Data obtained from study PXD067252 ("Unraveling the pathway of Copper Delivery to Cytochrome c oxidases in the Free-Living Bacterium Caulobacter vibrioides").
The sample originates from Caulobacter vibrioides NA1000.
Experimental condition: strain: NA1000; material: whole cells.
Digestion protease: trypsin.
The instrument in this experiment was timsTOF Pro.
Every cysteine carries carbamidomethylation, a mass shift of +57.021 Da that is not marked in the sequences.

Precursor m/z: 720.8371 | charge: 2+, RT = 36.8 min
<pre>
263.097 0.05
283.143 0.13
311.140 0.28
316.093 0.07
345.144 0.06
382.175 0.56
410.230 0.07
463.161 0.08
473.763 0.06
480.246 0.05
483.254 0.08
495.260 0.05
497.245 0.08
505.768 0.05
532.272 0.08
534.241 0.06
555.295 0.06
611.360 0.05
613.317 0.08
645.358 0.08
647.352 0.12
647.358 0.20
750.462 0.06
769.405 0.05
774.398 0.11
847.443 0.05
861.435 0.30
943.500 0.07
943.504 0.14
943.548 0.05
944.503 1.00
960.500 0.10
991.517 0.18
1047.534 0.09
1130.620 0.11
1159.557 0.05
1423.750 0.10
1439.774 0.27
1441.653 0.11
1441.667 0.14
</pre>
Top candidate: FDMSVSELAEANK, very high
Mods: none
Calculated mass: 1439.6602 Da
Precursor mass error: -0.4 ppm
Share of listed intensity explained: 16%
Bond coverage: 6 of 12
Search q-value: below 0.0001
Source protein: Cell division protein DipM (dipM, A0A0H3C9Q9)
Residues: 312-324
Observed mass: 1439.660 Da
Order not shown by the fragments: F1-M3, A9-K13
Peaks accounted for:
532.272,y5
645.358,y6 +L
774.398,y7 +E
861.435,y8 +S
960.500,y9 +V
1047.534,y10 +S
463.161,b4-H2O
Probably co-isolated: FYALPQAPQQFK [z=2] - b2 311.140, b3 382.175, b4 495.260, y5 647.352, y8 943.500